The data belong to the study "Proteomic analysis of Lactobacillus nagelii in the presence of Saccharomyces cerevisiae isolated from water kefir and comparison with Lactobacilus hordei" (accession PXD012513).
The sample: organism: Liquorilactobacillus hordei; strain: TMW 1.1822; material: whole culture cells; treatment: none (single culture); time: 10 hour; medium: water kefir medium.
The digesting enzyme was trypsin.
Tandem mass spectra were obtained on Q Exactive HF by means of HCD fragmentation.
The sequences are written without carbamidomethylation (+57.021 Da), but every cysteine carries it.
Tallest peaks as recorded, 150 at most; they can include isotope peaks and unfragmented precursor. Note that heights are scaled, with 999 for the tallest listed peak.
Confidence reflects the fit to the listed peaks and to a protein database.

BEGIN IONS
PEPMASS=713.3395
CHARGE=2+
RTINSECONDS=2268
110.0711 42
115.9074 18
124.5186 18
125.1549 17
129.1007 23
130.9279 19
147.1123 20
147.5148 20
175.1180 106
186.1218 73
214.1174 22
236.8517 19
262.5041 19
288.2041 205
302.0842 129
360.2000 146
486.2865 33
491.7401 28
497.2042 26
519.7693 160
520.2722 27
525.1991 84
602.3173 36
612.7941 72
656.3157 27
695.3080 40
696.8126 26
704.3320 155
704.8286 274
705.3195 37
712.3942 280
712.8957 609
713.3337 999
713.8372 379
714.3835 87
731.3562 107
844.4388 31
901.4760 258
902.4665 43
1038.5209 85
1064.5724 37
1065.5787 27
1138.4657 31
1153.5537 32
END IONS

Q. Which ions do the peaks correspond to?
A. y1 = 175.1180, y2 = 288.2041, y5 = 602.3173, y6 = 731.3562, y7 = 844.4388, y8 = 901.4760, y9 = 1038.5209, y9(2+) = 519.7693, y10 = 1153.5537, y11(2+) = 612.7941, y12(2+) = 656.3157, b5 = 525.1991, b7 = 695.3080, b11 = 1138.4657, a5 = 497.2042, precursor-18(2+) = 704.3320, precursor-17(2+) = 704.8286, precursor(2+) = 713.3337, H immonium = 110.0711, y9(2+) 13C = 520.2722, precursor(2+) 13C = 713.8372

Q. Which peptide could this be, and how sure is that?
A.
- NSADHGIENAEIR (confident)

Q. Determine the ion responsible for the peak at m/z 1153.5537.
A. You are looking at y10 at m/z 1153.5537, which corresponds to the last 10 residues (DHGIENAEIR), charge 1+.

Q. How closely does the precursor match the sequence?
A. Theoretical m/z 713.3395; mass error 0.0 ppm.